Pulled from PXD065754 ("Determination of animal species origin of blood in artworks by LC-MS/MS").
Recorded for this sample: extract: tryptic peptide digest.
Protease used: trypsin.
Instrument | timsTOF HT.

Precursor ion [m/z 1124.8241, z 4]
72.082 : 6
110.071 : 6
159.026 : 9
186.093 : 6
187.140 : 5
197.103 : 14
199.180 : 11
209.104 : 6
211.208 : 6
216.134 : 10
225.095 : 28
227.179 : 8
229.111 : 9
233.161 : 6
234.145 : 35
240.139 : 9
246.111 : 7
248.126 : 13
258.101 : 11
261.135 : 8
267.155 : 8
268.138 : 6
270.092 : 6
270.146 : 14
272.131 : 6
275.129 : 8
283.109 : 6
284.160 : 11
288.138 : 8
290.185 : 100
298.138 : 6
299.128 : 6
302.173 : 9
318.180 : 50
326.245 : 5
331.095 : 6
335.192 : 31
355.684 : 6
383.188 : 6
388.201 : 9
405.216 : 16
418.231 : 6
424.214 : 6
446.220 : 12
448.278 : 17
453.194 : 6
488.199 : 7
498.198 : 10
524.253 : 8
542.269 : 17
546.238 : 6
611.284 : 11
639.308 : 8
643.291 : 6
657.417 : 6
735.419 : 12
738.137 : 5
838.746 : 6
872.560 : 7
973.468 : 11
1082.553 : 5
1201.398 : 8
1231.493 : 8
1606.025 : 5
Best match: [Carbamidomethyl]-FLSHC[Carbamidomethyl]LLVTLAC[Carbamidomethyl]HHPAEFTPAVHASLDKFFSAVSTVLTSK, 40%; other, 60%
Observed mass: 4495.267 Da
Annotation: 72.082 imm V, 110.071 imm H, 209.104 internal-HA, 216.134 y2-H2O, 234.145 y2, 270.146 internal-TPA, 284.160 internal-LTS-H2O, 290.185 a2, 298.138 internal-PAE, 302.173 internal-LTS, 318.180 b2, 326.245 internal-LLV, 335.192 y3, 405.216 b3, 448.278 y4, 524.253 b4-H2O, 542.269 b4, 735.419 y7